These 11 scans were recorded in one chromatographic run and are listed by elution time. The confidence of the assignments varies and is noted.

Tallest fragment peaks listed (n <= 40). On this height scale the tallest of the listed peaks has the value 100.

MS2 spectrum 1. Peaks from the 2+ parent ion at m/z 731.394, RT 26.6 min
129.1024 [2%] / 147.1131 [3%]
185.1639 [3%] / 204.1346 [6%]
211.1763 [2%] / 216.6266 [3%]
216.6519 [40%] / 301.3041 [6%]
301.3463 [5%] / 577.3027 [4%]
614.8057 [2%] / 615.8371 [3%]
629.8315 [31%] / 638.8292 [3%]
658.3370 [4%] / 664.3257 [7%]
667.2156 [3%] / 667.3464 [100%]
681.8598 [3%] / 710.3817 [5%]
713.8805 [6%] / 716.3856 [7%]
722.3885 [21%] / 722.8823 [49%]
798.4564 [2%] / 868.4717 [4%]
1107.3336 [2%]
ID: VLGRRSESPFEGK (90%)
Formula: C63H104N20O20
Intensity explained: 43%
Bonds covered: 5 of 12
Taxon: Mus musculus
Residues whose order the peaks leave open: L2-E7, P9-E11
Ion assignments: prec-NH3++ at 722.8823, b11++ at 629.8315, prec-H2O++ at 722.3885, y6 at 664.3257, y2 at 204.1346, y5 at 577.3027, b8-NH3 at 868.4717, b12++ at 658.3370, y1 at 147.1131, y12++ at 681.8598, a2 at 185.1639, y1-H2O at 129.1024, b7 at 798.4564

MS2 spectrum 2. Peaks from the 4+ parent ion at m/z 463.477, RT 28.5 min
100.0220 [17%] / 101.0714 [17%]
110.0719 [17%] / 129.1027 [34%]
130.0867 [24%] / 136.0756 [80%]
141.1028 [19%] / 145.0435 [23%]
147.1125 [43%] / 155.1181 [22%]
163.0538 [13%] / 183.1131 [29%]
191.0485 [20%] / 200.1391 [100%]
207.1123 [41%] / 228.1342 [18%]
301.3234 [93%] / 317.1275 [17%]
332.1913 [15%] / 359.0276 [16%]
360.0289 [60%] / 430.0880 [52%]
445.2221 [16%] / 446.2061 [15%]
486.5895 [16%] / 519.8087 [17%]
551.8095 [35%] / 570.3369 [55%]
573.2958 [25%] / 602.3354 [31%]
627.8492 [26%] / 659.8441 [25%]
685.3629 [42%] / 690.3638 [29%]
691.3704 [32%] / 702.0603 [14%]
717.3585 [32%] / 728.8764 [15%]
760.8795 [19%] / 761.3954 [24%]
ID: NLCSDDTPM(+15.99)VRRAAASK (90%)
Formula: C73H127N25O27S2
Intensity explained: 42%
Bonds covered: 7 of 16
Taxon: Mus musculus
Residues whose order the peaks leave open: N1-L2, P8-S16
Ion assignments: a2 at 200.1391, y11-CH4SO++ at 570.3369, y1 at 147.1125, y13-CH4SO++ at 685.3629, y10++ at 551.8095, y1-H2O at 129.1027, y13++ at 717.3585, y11++ at 602.3354, y12-CH4SO++ at 627.8492, y12++ at 659.8441, y1-NH3 at 130.0867, y14++ at 760.8795, b2 at 228.1342, y10-CH4SO++ at 519.8087, y14-CH4SO++ at 728.8764

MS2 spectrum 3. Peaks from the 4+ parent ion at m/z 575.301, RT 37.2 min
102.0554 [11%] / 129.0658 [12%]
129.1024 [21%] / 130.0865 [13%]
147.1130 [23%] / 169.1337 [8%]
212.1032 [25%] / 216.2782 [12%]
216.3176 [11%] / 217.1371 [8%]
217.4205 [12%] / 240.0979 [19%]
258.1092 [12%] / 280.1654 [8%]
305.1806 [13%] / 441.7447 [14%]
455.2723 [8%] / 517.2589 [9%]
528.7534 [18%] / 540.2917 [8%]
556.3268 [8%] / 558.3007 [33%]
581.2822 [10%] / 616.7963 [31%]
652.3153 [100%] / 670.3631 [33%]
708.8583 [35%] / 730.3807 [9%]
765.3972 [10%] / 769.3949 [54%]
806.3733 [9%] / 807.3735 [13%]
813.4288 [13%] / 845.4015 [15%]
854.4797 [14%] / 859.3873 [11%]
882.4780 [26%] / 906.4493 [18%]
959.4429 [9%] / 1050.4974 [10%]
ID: RVQSSPNLLAAGRESQSPDSAK (90%)
Formula: C94H160N32O35
Intensity explained: 64%
Bonds covered: 9 of 21
Taxon: Mus musculus
Residues whose order the peaks leave open: R1-S5, P6-N7, G12-S17, P18-D19, S20-A21
Ion assignments: y13++ at 652.3153, b7 at 769.3949, y14++ at 708.8583, b5 at 558.3007, y12++ at 616.7963, b8 at 882.4780, int(PN) at 212.1032, y1 at 147.1130, y1-H2O at 129.1024, b8++ at 441.7447, a8 at 854.4797, y3 at 305.1806, y1-NH3 at 130.0865, int(AG) at 129.0658, immonium E at 102.0554, y11++ at 581.2822, y15++ at 765.3972, y5 at 517.2589, b5-H2O at 540.2917

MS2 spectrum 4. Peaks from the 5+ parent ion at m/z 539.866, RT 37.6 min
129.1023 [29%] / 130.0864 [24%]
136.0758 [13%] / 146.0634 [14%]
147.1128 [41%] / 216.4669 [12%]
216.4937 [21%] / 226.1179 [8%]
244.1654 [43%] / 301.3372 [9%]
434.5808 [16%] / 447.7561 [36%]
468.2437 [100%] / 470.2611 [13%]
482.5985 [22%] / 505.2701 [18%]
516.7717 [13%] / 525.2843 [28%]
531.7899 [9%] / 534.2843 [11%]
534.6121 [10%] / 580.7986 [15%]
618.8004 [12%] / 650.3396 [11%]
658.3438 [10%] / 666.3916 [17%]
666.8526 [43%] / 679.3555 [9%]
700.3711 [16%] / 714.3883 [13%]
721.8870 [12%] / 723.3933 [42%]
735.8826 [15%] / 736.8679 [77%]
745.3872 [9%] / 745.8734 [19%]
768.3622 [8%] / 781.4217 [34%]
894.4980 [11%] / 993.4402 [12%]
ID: RGQQRPPDPQPSDPPHPFNTSDPK (90%)
Formula: C116H175N37O38
Intensity explained: 37%
Bonds covered: 7 of 23
Taxon: Mus musculus
Residues whose order the peaks leave open: R1-P6, P7-D8, P11-D13, P14-D22
Ion assignments: b8++ at 468.2437, y2 at 244.1654, b6 at 723.3933, y1 at 147.1128, y1-H2O at 129.1023, y1-NH3 at 130.0864, b10++ at 580.7986, b9++ at 516.7717, y11++ at 618.8004, y14++ at 768.3622

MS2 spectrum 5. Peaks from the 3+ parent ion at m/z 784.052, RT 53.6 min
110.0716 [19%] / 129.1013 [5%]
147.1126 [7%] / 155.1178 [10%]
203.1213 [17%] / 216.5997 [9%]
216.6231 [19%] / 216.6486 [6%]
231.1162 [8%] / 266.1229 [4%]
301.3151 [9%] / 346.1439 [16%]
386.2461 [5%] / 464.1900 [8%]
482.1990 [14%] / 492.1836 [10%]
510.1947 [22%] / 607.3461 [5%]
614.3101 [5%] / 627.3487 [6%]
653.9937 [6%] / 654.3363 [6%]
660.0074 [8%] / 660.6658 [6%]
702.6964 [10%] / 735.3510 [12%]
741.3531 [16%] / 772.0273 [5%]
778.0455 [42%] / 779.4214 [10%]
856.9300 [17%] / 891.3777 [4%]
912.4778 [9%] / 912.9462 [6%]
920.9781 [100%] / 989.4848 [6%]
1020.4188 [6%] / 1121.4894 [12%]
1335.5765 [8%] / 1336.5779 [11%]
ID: EDGAHPADTQDVVEDALRQRK (90%)
Formula: C96H156N32O37
Intensity explained: 54%
Bonds covered: 7 of 20
Taxon: Mus musculus
Residues whose order the peaks leave open: E1-D2, G3-H5, P6-D8, T9-D11, E14-D15, A16-R20
Ion assignments: y16++ at 920.9781, prec-H2O+++ at 778.0455, b5 at 510.1947, immonium H at 110.0716, a5 at 482.1990, b13 isotope at 1336.5779, b5-H2O at 492.1836, y19+++ at 702.6964, y13++ at 779.4214, b13 at 1335.5765, y1 at 147.1126, y6++ at 386.2461, y10++ at 607.3461, y1-H2O at 129.1013, int(GAH) at 266.1229

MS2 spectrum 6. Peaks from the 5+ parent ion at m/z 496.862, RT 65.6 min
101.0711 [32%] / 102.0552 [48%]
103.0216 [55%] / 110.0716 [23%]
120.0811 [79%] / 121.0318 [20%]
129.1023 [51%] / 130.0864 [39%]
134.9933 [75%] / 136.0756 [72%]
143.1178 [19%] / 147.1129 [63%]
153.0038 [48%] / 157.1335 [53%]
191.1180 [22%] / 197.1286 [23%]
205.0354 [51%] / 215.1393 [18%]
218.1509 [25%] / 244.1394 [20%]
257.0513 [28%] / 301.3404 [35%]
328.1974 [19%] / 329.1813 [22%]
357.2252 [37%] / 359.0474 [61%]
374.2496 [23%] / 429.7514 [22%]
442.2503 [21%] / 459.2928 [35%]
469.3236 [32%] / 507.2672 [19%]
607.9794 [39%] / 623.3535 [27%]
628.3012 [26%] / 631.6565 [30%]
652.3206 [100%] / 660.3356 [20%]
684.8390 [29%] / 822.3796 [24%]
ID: RSIQEELQHLRQSSEAEIQAK (90%)
Formula: C103H174N34O37
Intensity explained: 33%
Bonds covered: 7 of 20
Taxon: Mus musculus
Residues whose order the peaks leave open: R1-S2, Q4-E15, I18-Q19
Ion assignments: y1 at 147.1129, y1-H2O at 129.1023, immonium E at 102.0552, b15+++ at 607.9794, y1-NH3 at 130.0864, b3 at 357.2252, y4 at 459.2928, immonium Q at 101.0711, b16+++ at 631.6565, y2 at 218.1509, immonium H at 110.0716, y3-NH3 at 329.1813, b2 at 244.1394, y3-H2O at 328.1974

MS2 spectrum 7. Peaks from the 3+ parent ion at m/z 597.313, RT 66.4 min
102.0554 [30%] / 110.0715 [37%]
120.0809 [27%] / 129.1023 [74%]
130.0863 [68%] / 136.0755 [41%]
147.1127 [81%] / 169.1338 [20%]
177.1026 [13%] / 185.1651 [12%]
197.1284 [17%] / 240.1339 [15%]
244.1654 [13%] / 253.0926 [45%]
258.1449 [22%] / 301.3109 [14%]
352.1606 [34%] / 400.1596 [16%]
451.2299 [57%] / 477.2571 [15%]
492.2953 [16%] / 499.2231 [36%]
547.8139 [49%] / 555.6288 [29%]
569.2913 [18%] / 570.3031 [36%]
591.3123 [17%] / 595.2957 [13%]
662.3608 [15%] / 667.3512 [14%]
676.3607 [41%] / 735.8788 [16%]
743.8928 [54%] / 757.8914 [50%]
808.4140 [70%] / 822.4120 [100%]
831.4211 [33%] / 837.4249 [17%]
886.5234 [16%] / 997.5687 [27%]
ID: GFRFSLEGSRLTYEK (90%)
Formula: C81H124N22O24
Intensity explained: 49%
Bonds covered: 6 of 14
Taxon: Mus musculus
Residues whose order the peaks leave open: G1-S5, L6-E7, G8-R10, L11-T12
Ion assignments: b14++ at 822.4120, y1 at 147.1127, y1-H2O at 129.1023, y1-NH3 at 130.0863, b13++ at 757.8914, immonium Y at 136.0755, b12++ at 676.3607, immonium E at 102.0554, immonium F at 120.0809, y2-H2O at 258.1449, b10++ at 569.2913, b7 at 837.4249, prec-H2O+++ at 591.3123, y8++ at 477.2571, b12-H2O++ at 667.3512, b5 at 595.2957, a2 at 177.1026

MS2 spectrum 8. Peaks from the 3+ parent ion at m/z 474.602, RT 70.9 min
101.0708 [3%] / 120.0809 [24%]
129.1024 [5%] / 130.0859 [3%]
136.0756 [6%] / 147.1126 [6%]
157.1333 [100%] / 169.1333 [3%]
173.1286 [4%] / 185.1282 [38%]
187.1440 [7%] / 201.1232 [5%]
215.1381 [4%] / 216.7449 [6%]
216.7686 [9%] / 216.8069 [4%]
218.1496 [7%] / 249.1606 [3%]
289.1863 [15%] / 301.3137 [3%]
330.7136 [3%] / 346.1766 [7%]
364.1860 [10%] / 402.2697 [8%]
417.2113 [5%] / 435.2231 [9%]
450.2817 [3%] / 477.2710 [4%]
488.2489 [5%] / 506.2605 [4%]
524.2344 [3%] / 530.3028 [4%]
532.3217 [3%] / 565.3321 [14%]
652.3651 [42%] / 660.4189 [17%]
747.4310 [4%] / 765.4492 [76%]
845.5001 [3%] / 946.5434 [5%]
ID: GGFTLTGQPIFRK (90%)
Formula: C66H104N18O17
Intensity explained: 15%
Bonds covered: 5 of 12
Taxon: Mus musculus
Residues whose order the peaks leave open: G1-L5, G7-Q8, P9-I10, F11-R12
Ion assignments: immonium F at 120.0809, y5 at 660.4189, y1 at 147.1126, y1-H2O at 129.1024, y8 at 946.5434, y1-NH3 at 130.0859, y7 at 845.5001, y5++ at 330.7136, immonium Q at 101.0708, y3 at 450.2817
Another precursor seems to contribute: AILSYLAAK (2+, m/z 475.29): b2 at 185.1282, y2 at 218.1496, y3 at 289.1863, y4 at 402.2697, y5 at 565.3321, y6 at 652.3651, y7 at 765.4492

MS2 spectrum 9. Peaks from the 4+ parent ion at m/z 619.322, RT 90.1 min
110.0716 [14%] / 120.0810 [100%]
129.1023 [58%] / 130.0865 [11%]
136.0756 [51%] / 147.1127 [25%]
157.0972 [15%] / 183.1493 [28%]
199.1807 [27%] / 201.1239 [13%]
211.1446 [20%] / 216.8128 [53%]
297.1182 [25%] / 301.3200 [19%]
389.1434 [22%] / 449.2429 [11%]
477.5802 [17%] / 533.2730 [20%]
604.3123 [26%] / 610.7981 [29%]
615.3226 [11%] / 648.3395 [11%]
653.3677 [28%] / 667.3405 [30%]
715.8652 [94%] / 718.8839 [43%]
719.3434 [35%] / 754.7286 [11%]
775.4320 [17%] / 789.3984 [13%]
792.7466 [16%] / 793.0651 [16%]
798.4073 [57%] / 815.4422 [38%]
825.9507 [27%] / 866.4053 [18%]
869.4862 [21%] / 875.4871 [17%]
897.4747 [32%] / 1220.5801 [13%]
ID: ERPTSLNVFPLADGMVRAQMGGK (90%)
Formula: C106H176N32O32S2
Intensity explained: 45%
Bonds covered: 6 of 22
Taxon: Mus musculus
Residues whose order the peaks leave open: E1-N7, A12-G22
Ion assignments: immonium F at 120.0810, y14++ at 715.8652, y1-H2O at 129.1023, b7 at 798.4073, b8 at 897.4747, y13++ at 667.3405, y12++ at 610.7981, y1 at 147.1127, a8 at 869.4862, y14+++ at 477.5802, y15++ at 789.3984, y12 at 1220.5801, b8++ at 449.2429, y1-NH3 at 130.0865

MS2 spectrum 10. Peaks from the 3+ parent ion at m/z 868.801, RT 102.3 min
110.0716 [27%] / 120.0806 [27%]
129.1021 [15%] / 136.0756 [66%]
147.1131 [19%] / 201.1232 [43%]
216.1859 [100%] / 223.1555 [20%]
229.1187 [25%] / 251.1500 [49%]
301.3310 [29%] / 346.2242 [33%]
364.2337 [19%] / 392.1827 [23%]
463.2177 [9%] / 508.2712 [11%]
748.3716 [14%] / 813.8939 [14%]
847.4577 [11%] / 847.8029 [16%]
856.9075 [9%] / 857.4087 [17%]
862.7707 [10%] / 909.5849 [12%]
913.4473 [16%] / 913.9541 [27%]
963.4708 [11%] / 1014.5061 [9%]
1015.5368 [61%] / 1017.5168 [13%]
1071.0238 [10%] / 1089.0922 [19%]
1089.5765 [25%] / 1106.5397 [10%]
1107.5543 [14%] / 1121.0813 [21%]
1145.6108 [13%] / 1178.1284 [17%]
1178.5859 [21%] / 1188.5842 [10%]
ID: HLLPVETQRFQSISTEFLALM(+15.99)K (60%); something else (40%)
Ion assignments: b2 at 251.1500, b3-H2O at 346.2242, immonium H at 110.0716, immonium F at 120.0806, y19++ at 1121.0813, a2 at 223.1555, y1 at 147.1131, b3 at 364.2337, y1-H2O at 129.1021, y17-NH3++ at 1014.5061
Another precursor seems to contribute: DLYANTVLSGGTTMYPGIADRMQK (3+, m/z 868.09): b2 at 229.1187, b3 at 392.1827, b4 at 463.2177, y6 at 748.3716, y9 at 1015.5368

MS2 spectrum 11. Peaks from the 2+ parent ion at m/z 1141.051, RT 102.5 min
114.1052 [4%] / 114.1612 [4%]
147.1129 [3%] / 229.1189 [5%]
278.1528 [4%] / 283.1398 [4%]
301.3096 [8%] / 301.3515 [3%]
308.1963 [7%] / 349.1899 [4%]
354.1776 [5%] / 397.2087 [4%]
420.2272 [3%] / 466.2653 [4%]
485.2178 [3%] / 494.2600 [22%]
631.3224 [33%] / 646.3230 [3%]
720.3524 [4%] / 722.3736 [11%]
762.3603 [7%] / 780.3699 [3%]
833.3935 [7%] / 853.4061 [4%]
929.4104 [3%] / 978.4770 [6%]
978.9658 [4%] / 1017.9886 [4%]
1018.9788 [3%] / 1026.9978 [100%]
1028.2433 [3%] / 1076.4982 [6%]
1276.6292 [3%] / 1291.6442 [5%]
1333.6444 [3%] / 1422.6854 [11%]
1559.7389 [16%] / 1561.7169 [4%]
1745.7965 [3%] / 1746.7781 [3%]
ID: VEPPLGEPEGSLGWAMPNAAMK (99%)
Formula: C101H157N25O31S2
Intensity explained: 80%
Bonds covered: 14 of 21
Taxon: Mus musculus
Residues whose order the peaks leave open: V1-E2, P4-L5, G6-E7, P8-E9, S11-L12, G13-W14, P17-N18
Ion assignments: y20++ at 1026.9978, y6 at 631.3224, int(PPLGE) at 494.2600, y15 at 1559.7389, b7 at 722.3736, int(PPL) at 308.1963, y8 at 833.3935, y7 at 762.3603, y10 at 1076.4982, y19++ at 978.4770, int(PNAA) at 354.1776, b2 at 229.1189, int(PNA) at 283.1398, y3 at 349.1899, y20-H2O++ at 1017.9886, y2 at 278.1528, int(PLGE) at 397.2087, int(PNAAM) at 485.2178, y1 at 147.1129, y12 at 1276.6292, y15++ at 780.3699, y13 at 1333.6444, y17 at 1745.7965, y4 at 420.2272

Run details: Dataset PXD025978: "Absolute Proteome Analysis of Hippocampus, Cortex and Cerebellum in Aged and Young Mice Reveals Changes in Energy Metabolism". The sample was taken from Mus musculus. Protein cleavage by trypsin. The instrument in this experiment was Q Exactive HF; ions were fragmented by HCD.